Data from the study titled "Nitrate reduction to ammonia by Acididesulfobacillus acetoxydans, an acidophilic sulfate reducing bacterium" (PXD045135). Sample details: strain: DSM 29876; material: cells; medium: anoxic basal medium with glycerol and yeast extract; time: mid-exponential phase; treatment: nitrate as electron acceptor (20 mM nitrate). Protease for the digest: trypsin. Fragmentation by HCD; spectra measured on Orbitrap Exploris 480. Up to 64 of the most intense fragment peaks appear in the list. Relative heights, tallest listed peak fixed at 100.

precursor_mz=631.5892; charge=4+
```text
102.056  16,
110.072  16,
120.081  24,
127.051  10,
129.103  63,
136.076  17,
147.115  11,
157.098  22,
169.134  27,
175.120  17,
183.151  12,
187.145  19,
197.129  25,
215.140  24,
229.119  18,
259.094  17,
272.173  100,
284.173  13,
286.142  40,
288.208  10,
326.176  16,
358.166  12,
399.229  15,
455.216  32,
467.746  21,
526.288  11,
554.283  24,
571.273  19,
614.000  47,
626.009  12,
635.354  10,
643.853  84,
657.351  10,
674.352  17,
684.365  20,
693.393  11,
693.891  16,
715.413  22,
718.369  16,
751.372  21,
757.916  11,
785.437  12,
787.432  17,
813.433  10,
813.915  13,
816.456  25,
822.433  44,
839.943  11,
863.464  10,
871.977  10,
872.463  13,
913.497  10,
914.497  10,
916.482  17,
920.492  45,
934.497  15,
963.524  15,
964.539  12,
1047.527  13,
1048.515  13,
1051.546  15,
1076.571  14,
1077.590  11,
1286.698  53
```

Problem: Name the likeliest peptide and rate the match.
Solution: GDLGVEIPVEEVPLYQKEMIHK (prob. 99%)

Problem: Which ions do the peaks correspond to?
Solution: 102.056 is imm(E); 110.072 is imm(H); 129.103 is y1-H2O; 136.076 is imm(Y); 147.115 is y1; 284.173 is y2; 286.142 is b3; 326.176 is internal PVE; 358.166 is internal VEE; 399.229 is internal LGVE; 455.216 is internal PVEE; 554.283 is internal PVEEV; 571.273 is b6; 614.000 is y15(3+); 635.354 is y10-NH3(2+); 643.853 is y10(2+); 657.351 is y5; 684.365 is b7; 693.393 is y11(2+); 693.891 is y11(2+) iso1; 757.916 is y12(2+); 785.437 is y6; 813.433 is y13-H2O(2+); 813.915 is y13-NH3(2+); 822.433 is y13(2+); 863.464 is y14-NH3(2+); 871.977 is y14(2+); 913.497 is y7; 914.497 is y7 iso1; 920.492 is y15(2+); 1076.571 is y8; 1286.698 is y10

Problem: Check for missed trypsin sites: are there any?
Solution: 1 found, after K17.

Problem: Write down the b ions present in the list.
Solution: b3, b6 and b7.